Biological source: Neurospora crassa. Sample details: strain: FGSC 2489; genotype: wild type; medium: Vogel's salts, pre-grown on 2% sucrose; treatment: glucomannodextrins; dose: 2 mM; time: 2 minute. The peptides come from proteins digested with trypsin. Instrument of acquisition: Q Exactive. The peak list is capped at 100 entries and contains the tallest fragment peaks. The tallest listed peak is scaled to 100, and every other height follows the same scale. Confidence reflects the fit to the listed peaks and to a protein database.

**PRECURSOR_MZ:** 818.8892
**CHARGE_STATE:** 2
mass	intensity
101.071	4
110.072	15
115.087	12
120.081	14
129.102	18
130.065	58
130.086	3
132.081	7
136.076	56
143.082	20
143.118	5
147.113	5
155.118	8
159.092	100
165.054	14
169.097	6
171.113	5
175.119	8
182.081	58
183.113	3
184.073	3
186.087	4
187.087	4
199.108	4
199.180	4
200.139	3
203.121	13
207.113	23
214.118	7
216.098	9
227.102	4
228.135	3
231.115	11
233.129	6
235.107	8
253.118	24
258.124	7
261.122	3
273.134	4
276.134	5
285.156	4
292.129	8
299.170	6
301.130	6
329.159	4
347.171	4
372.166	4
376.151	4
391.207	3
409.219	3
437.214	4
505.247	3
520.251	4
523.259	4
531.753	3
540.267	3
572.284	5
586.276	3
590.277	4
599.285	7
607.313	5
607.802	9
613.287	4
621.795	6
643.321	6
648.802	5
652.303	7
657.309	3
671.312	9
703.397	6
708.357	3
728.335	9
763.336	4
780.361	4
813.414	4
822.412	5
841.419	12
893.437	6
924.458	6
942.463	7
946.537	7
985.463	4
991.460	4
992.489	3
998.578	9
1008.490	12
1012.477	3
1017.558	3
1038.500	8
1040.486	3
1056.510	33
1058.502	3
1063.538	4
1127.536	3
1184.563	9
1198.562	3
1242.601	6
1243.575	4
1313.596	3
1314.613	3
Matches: {"AYGIEHGLTNWAAAY": "firm, 99%"}
PTMs: none | Chemical formula: C76H105N19O22 | Error: -2.6 ppm | Explained intensity: 54% | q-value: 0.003 | Taxon: Neurospora crassa | Cleavage: one end was not made by the enzyme
Peaks accounted for:
y1	182.081
y2	253.118
b2	235.107
b3	292.129
b6	671.312
b7	728.335
b8	841.419
b9	942.463
b10	1056.510
b11++	621.795
b9-H2O	924.458
b10-H2O	1038.500
b11-NH3++	613.287
b12-NH3++	648.802
a2	207.113
a6	643.321
AA-CO internal	115.087
AA internal	143.082
GI-CO internal	143.118
GI internal	171.113
AAA internal	214.118
TN internal	216.098
WA internal	258.124
NW-CO internal	273.134
NW internal	301.130
WAA internal	329.159
NWA internal	372.166
HGLT internal	409.219
GIEH internal	437.214
immonium H	110.072
immonium Y	136.076
immonium W	159.092